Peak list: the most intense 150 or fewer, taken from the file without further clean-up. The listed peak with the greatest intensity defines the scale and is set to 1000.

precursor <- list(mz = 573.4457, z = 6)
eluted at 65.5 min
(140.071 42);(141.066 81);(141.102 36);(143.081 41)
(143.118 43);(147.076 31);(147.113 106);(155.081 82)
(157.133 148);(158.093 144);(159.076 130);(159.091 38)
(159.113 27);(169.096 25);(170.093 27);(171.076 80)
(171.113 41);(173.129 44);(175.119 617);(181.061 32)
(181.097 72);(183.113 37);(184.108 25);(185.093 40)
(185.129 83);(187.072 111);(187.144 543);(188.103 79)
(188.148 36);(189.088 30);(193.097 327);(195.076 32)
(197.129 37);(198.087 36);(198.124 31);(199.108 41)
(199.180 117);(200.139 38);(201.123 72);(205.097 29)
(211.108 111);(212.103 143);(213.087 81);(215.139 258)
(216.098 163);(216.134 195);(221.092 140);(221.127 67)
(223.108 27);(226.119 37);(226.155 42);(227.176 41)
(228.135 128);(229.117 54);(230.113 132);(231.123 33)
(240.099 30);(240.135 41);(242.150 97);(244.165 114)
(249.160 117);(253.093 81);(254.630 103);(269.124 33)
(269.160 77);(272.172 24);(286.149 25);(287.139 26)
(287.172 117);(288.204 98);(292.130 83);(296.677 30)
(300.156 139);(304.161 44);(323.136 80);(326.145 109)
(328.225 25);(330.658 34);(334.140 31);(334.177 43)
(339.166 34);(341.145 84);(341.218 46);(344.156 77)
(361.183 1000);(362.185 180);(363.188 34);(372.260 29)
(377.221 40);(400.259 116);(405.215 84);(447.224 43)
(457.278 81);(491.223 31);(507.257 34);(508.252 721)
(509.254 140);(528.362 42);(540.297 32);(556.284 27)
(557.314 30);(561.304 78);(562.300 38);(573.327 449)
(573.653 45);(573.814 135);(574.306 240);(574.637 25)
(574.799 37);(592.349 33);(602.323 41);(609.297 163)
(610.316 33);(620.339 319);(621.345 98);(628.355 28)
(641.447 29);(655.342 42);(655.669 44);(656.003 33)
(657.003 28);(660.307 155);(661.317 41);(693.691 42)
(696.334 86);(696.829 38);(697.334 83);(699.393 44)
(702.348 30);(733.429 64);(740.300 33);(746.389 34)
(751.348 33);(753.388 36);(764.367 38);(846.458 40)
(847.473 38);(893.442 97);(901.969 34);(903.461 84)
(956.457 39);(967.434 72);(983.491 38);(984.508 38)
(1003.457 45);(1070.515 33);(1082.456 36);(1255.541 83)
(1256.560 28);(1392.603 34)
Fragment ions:
141.07 TG-H2O internal
143.12 IG-CO internal
157.13 AI-CO internal
158.09 y1-NH3
159.08 TG internal
171.08 ST-H2O internal
171.11 IG internal
175.12 y1
181.10 y3++
185.13 AI internal
187.07 GE internal
188.10 NT-CO internal
189.09 ST internal
193.10 GY-CO internal
198.09 NT-H2O internal
198.12 b2-H2O
199.11 b2-NH3
200.14 KA internal
205.10 FG internal
212.10 QT-H2O internal
216.10 NT internal
216.13 b2
221.09 GY internal
228.14 LN internal
230.11 QT internal
242.15 QL internal
253.09 HD internal
254.63 y4++
269.16 b3-H2O
286.15 y2-H2O
287.14 y2-NH3
287.17 b3
292.13 YQ internal
304.16 y2
334.14 FGE internal
334.18 IGY internal
344.16 y3-NH3
361.18 y3
362.19 y3 13C
363.19 y3 13C2
372.26 a4
400.26 b4
405.22 AIGY internal
457.28 b5
491.22 y4-NH3
508.25 y4
509.25 y4 13C
592.35 a6
602.32 b6-H2O
609.30 y5
620.34 b6
621.35 b6 13C
696.33 y6
733.43 b7
847.47 b8
1003.46 y9
1070.52 y18++
1255.54 y11
1392.60 y12
Ranking:
  SKAIGYLNTGYQTQLNYKHHDGSYSTFGER	99%
Mods: none
Molecular formula: C152H223N43O49
Monoisotopic mass: 3434.6280 Da
Explained intensity: 55%
Bonds covered: 17 of 29
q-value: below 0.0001
Source protein: Alpha-2-macroglobulin (A2M, F6RI47)
Position in protein: 1005-1034
Protein's organism: Equus caballus
Residues the ladder does not order: S1-K2, T9-Q12, T13-K18, H20-D21, G22-Y24

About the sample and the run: The biological source of the sample is Equus caballus. The digesting enzyme was trypsin. Fragmentation: HCD.